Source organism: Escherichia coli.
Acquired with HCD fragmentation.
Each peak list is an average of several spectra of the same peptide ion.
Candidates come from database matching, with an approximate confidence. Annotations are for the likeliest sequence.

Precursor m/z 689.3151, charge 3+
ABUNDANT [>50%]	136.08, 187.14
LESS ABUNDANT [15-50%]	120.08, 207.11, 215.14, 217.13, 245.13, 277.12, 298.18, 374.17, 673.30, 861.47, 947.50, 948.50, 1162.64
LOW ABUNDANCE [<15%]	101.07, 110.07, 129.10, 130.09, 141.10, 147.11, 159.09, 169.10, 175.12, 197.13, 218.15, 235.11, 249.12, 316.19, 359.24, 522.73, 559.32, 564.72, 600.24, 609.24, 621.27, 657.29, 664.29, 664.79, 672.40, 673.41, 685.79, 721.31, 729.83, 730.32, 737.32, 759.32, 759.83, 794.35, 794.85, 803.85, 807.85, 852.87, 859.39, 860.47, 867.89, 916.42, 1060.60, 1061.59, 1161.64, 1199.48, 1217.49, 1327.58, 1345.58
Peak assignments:
m/z 147.11: y1
m/z 218.15: y2
m/z 1345.58: y11
m/z 673.30: y11^2
m/z 729.83: y12^2
m/z 794.35: y13^2
m/z 867.89: y14^2
m/z 916.42: y15^2
m/z 235.11: b2
m/z 129.10: y1-18
m/z 130.09: y1-17
m/z 1327.58: y11-18
m/z 664.29: y11-18^2
m/z 664.79: y11-17^2
m/z 721.31: y12-17^2
m/z 859.39: y14-17^2
m/z 207.11: a2
m/z 298.18: internal IPS
m/z 374.17: internal PFE
m/z 101.07: Imm-Q
m/z 120.08: Imm-F
m/z 136.08: Imm-Y
m/z 159.09: Imm-W
m/z 794.85: y13^2 iso1
Sequence: YAPFEIPSEIYAQWDAK, carrying a potassium ion in place of a proton (+37.956 Da) at an undetermined site
Probability: 90%
Protein match: Transketolase 1 (tktA, P27302); Protein positions: 281-297; Protein's organism: Escherichia coli